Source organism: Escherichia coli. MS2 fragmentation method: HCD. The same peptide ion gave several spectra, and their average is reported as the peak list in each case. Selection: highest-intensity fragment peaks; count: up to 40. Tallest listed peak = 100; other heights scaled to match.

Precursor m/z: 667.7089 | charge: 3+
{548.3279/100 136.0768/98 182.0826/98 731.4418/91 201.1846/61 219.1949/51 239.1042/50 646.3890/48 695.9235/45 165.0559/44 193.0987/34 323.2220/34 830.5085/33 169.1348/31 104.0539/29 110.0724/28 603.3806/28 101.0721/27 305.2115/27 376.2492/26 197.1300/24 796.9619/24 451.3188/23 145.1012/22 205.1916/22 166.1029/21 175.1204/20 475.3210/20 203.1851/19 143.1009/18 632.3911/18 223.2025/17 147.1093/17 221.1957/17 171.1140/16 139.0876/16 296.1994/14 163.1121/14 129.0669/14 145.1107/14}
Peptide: [iTRAQ8plex]-TC[Carbamidomethyl]PK[iTRAQ8plex]PVVAMVAGY
How sure: 99%
Elemental formula: C76[13C]14H149N21[15N]2O23S2; Matched intensity: 54%; From protein: 1,4-dihydroxy-2-naphthoyl-CoA synthase (menB, P0ABU0); Position in protein: 117-129; Protein's organism: Escherichia coli; Stretches of unproven order: T1-K4, P5-V6, V10-A11
Explained peaks:
{548.3279/100[b4++] 136.0768/98[immonium Y] 182.0826/98[y1] 731.4418/91[b8++] 201.1846/61[?] 219.1949/51[?] 239.1042/50[y2] 646.3890/48[b6++] 695.9235/45[b7++] 165.0559/44[?] 193.0987/34[?] 323.2220/34[?] 830.5085/33[?] 169.1348/31[int PV-CO] 104.0539/29[immonium M] 110.0724/28[?] 603.3806/28[?] 101.0721/27[int AG-CO] 305.2115/27[tag ion] 376.2492/26[?] 197.1300/24[int PV] 796.9619/24[b9++] 451.3188/23[?] 145.1012/22[?] 205.1916/22[?] 166.1029/21[?] 175.1204/20[?] 475.3210/20[?] 203.1851/19[?] 143.1009/18[?] 632.3911/18[?] 223.2025/17[?] 147.1093/17[?] 221.1957/17[?] 171.1140/16[int VA] 139.0876/16[?] 296.1994/14[int PVV] 163.1121/14[?] 129.0669/14[int AG] 145.1107/14[?]}